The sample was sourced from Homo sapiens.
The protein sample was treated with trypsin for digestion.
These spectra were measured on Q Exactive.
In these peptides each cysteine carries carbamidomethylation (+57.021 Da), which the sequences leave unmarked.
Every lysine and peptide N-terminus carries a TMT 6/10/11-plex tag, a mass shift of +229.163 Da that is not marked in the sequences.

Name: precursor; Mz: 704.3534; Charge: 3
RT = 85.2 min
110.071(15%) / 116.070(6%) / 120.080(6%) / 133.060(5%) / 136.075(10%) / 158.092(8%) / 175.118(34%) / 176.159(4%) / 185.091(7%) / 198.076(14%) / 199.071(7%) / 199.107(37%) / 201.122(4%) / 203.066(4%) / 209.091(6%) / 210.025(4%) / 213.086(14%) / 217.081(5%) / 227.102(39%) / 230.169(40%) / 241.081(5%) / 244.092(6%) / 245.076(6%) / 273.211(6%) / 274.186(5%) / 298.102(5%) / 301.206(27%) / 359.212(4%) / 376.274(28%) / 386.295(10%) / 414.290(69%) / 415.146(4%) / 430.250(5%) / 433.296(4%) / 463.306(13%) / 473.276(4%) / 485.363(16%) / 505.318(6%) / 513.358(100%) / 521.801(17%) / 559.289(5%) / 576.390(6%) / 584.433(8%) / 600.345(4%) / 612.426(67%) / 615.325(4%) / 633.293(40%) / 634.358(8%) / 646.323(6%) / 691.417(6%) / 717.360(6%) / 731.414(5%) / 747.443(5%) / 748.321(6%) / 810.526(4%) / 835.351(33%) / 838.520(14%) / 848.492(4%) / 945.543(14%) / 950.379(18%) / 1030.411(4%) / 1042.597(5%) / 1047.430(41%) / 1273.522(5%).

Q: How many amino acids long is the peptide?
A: Peptide length = 17 residues.

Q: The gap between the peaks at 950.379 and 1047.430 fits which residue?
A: A residue mass of 97.053, that of proline (P), matches the observed gap of 97.051.

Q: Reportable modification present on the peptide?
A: None.

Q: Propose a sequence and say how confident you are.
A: ALVVPEPEPDSDSNQER, probability 99%

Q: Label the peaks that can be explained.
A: 158.092 is y1-NH3, 175.118 is y1, 185.091 is int. PD-CO, 199.107 is int. PE-CO, 203.066 is int. DS, 209.091 is int. PE-H2O, 213.086 is int. PD, 227.102 is int. PE, 230.169 is tag ion, 273.211 is a1, 301.206 is b1, 386.295 is a2, 414.290 is b2, 415.146 is int. PDSD, 485.363 is a3, 513.358 is b3, 584.433 is a4, 612.426 is b4, 633.293 is y5, 748.321 is y6, 810.526 is a6, 835.351 is y7, 838.520 is b6, 950.379 is y8, 1030.411 is y9-NH3, 1047.430 is y9, 1273.522 is y11

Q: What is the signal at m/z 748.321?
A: m/z 748.321 represents y6, namely the last 6 residues (DSNQER), charge 1+.

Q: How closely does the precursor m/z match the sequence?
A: Using the theoretical m/z of 704.3533, one obtains an error of +0.1 ppm.

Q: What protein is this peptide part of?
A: E3 ubiquitin-protein ligase BRE1A (RNF20, Q5VTR2), residues 126 to 142.

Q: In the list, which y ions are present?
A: y1, y5, y6, y7, y8, y9 and y11.